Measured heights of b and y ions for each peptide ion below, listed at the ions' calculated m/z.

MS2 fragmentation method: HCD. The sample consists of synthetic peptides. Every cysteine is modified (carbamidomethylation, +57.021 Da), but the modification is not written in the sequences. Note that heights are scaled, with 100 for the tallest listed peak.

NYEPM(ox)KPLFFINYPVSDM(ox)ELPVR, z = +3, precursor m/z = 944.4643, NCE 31
1673.8032[2] <b13>|1510.7399[4] <b12>
1435.6886[13] <y12>|1396.6970[4] <b11>
1321.6456[11] <y11>|1283.6129[10] <b10>
1213.1184[2] <y20(2+)>|1158.5823[100] <y10>
1136.5444[11] <b9>|1061.5295[15] <y9>
989.4761[5] <b8>|962.4612[40] <y8>
875.4291[10] <y7>|837.4053[5] <b13(2+)>
779.3392[2] <b6>|760.4022[13] <y6>
755.8736[2] <b12(2+)>|698.8521[3] <b11(2+)>
661.3265[10] <y11(2+)>|651.2443[3] <b5>
642.3101[7] <b10(2+)>|613.3668[6] <y5>
579.7948[51] <y10(2+)>|568.7759[4] <b9(2+)>
504.2089[1] <b4>|484.3242[18] <y4>
407.1561[65] <b3>|371.2401[53] <y3>
278.1135[71] <b2>|175.1190[11] <y1>

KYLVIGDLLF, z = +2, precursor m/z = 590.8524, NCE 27
1015.6187[55] <b9>|902.5346[100] <b8>
789.4505[38] <b7>|776.4553[1] <y7>
677.3868[5] <y6>|674.4236[2] <b6>
617.4021[16] <b5>|564.3028[1] <y5>
508.3130[1] <b9(2+)>|504.3181[13] <b4>
451.7709[4] <b8(2+)>|405.2496[4] <b3>
395.2289[4] <b7(2+)>|392.2544[1] <y3>
337.7154[1] <b6(2+)>|309.2047[1] <b5(2+)>
292.1656[1] <b2>|279.1703[21] <y2>
166.0863[67] <y1>

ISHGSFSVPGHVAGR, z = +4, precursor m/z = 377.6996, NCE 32
879.4796[1] <y9>|792.4475[1] <y8>
716.3362[8] <b7>|693.3791[26] <y7>
654.3338[1] <y13(2+)>|629.3042[4] <b6>
596.3263[33] <y6>|585.8044[1] <y12(2+)>
539.3049[15] <y5>|482.2358[7] <b5>
465.5690[1] <y14(3+)>|440.2434[1] <y9(2+)>
436.5583[1] <y13(3+)>|402.2459[65] <y4>
396.7274[3] <y8(2+)>|395.2037[4] <b4>
358.6718[1] <b7(2+)>|347.1932[100] <y7(2+)>
338.1823[11] <b3>|303.1775[50] <y3>
298.6668[32] <y6(2+)>|270.1561[61] <y5(2+)>
232.1404[8] <y2>|231.7979[9] <y7(3+)>
201.6266[1] <y4(2+)>|201.1234[1] <b2>
198.1055[1] <b4(2+)>|175.1190[9] <y1>

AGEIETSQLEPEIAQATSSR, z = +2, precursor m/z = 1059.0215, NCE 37
1617.8079[9] <y15>|1516.7601[14] <y14>
1429.7281[6] <y13>|1301.6696[19] <y12>
1188.5854[29] <y11>|1059.5430[100] <y10>
1023.5029[2] <y19(2+)>|962.4902[4] <y9>
929.4575[1] <b9>|833.4476[15] <y8>
816.3734[3] <b8>|720.3635[16] <y7>
688.3148[3] <b7>|649.3264[8] <y6>
601.2828[4] <b6>|521.2678[13] <y5>
500.2351[6] <b5>|450.2307[9] <y4>
371.1925[9] <b4>|349.1830[8] <y3>
262.1510[4] <y2>|258.1085[47] <b3>
175.1190[9] <y1>|129.0659[15] <b2>

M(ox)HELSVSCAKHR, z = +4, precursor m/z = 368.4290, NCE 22
758.3726[6] <y6>|713.3287[1] <b6>
671.3406[3] <y5>|614.2603[9] <b5>
529.2822[1] <y9(2+)>|527.2283[10] <b4>
511.3099[8] <y4>|472.7402[41] <y8(2+)>
441.8911[3] <y11(3+)>|440.2728[4] <y3>
429.2242[46] <y7(2+)>|414.1442[18] <b3>
379.6899[100] <y6(2+)>|336.1739[6] <y5(2+)>
315.4959[2] <y8(3+)>|312.1779[6] <y2>
307.6338[5] <b5(2+)>|286.4852[3] <y7(3+)>
285.1016[8] <b2>|264.1178[1] <b4(2+)>
256.1586[1] <y4(2+)>|253.4624[2] <y6(3+)>
175.1190[6] <y1>

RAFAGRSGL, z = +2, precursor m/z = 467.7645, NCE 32
778.4206[100] <y8>|707.3835[84] <y7>
560.3151[37] <y6>|503.2725[44] <b5>
489.2780[18] <y5>|446.2510[38] <b4>
402.2172[34] <b8(2+)>|375.2139[19] <b3>
373.7065[17] <b7(2+)>|354.1954[2] <y7(2+)>
330.1904[88] <b6(2+)>|276.1554[22] <y3>
228.1455[12] <b2>|189.1234[52] <y2>
132.1019[46] <y1>

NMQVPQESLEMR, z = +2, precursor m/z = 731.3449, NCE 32
1216.5990[6] <y10>|1088.5405[14] <y9>
989.4720[100] <y8>|892.4193[3] <y7>
764.3607[4] <y6>|635.3181[5] <y5>
544.7739[1] <y9(2+)>|495.2397[9] <y8(2+)>
473.2177[6] <b4>|435.2020[3] <y3>
374.1493[35] <b3>|306.1594[5] <y2>
246.0907[10] <b2>|175.1190[7] <y1>

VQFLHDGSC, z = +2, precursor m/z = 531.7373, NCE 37
963.3989[4] <y8>|884.4261[1] <b8>
835.3403[42] <y7>|797.3940[2] <b7>
688.2719[22] <y6>|575.1879[100] <y5>
488.2867[1] <b4>|438.1289[7] <y4>
375.2027[9] <b3>|323.1020[2] <y3>
266.0805[13] <y2>|228.1343[56] <b2>
179.0485[69] <y1>

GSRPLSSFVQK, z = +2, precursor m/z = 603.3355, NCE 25
1059.5582[60] <b10>|931.4996[100] <b9>
905.5091[23] <y8>|832.4312[52] <b8>
808.4564[1] <y7>|695.3723[5] <y6>
685.3628[12] <b7>|608.3402[4] <y5>
598.3307[6] <b6>|531.3087[2] <y9(2+)>
530.2827[15] <b10(2+)>|521.3082[2] <y4>
511.2987[5] <b5>|466.2534[23] <b9(2+)>
453.2582[4] <y8(2+)>|416.7192[14] <b8(2+)>
398.2146[1] <b4>|374.2398[16] <y3>
343.1850[1] <b7(2+)>|301.1619[30] <b3>
275.1714[53] <y2>|147.1128[55] <y1>
145.0608[1] <b2>

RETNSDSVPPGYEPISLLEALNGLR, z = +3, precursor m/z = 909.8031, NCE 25
1839.0011[1] <y17>|1741.9484[2] <y16>
1644.8955[1] <y15>|1642.7708[1] <b15>
1432.6339[13] <b13>|1424.8108[2] <y13>
1303.5913[3] <b12>|1295.7682[16] <y12>
1198.7155[2] <y11>|1140.5280[2] <b11>
1135.0709[1] <b21(2+)>|1085.6313[11] <y10>
1078.5289[2] <b20(2+)>|1043.0104[2] <b19(2+)>
998.5993[5] <y9>|986.4537[1] <b9>
978.4891[3] <b18(2+)>|921.9471[4] <b17(2+)>
920.0042[81] <y17(2+)>|889.4010[100] <b8>
885.5153[16] <y8>|865.4050[2] <b16(2+)>
821.8890[3] <b15(2+)>|790.3326[5] <b7>
772.4312[16] <y7>|765.3470[3] <b14(2+)>
716.8206[6] <b13(2+)>|712.9090[2] <y13(2+)>
703.3005[3] <b6>|652.2993[3] <b12(2+)>
648.3877[23] <y12(2+)>|643.3886[10] <y6>
588.2736[1] <b5>|572.3515[7] <y5>
570.7676[1] <b11(2+)>|542.2569[1] <b10(2+)>
501.2416[1] <b4>|493.7305[3] <b9(2+)>
459.2674[9] <y4>|445.2041[1] <b8(2+)>
443.2613[1] <y8(2+)>|395.6699[1] <b7(2+)>
387.1987[3] <b3>|345.2245[5] <y3>
288.2030[1] <y2>|286.1510[1] <b2>
175.1190[3] <y1>

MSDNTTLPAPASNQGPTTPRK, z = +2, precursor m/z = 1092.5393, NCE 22
1635.8813[4] <y16>|1534.8336[8] <y15>
1421.7495[100] <y14>|1324.6968[3] <y13>
1253.6597[31] <y12>|1099.5088[3] <b11>
1085.5698[7] <y10>|1019.4866[4] <b20(2+)>
931.4189[11] <b9>|925.9896[20] <y18(2+)>
868.9681[5] <y17(2+)>|818.4443[6] <y16(2+)>
767.9205[4] <y15(2+)>|763.3291[19] <b7>
756.4363[5] <y7>|711.3784[11] <y14(2+)>
699.4148[4] <y6>|650.2450[4] <b6>
400.2667[8] <y3>

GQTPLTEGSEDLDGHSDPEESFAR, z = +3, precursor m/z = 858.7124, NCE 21
1343.5962[2] <b13>|1195.0249[24] <y22(2+)>
1144.5011[100] <y21(2+)>|1095.9747[5] <y20(2+)>
1039.4327[14] <y19(2+)>|1037.4534[4] <y9>
988.9089[12] <y18(2+)>|924.3876[25] <y17(2+)>
895.8768[3] <y16(2+)>|835.3945[8] <y7>
784.3835[4] <b8>|727.3621[6] <b7>
673.7840[3] <y12(2+)>|616.2706[5] <y11(2+)>
598.3195[3] <b6>|497.2718[3] <b5>
287.1350[32] <b3>|186.0873[25] <b2>

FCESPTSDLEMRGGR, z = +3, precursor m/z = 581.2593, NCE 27
818.4301[1] <y7>|797.8511[25] <y14(2+)>
717.8357[100] <y13(2+)>|653.3145[56] <y12(2+)>
609.7984[56] <y11(2+)>|561.2720[3] <y10(2+)>
524.1810[4] <b4>|510.7482[3] <y9(2+)>
437.1489[7] <b3>|409.7187[7] <y7(2+)>
308.1064[23] <b2>|288.6554[1] <y5(2+)>

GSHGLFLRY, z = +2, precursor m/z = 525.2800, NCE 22
905.4992[2] <y7>|868.4788[1] <b8>
768.4403[57] <y6>|711.4188[11] <y5>
598.3348[21] <y4>|496.7693[8] <y8(2+)>
453.2532[100] <y7(2+)>|452.2252[13] <b5>
451.2664[5] <y3>|434.7430[22] <b8(2+)>
339.1411[9] <b4>|338.1823[5] <y2>
282.1197[23] <b3>|182.0812[5] <y1>
145.0608[1] <b2>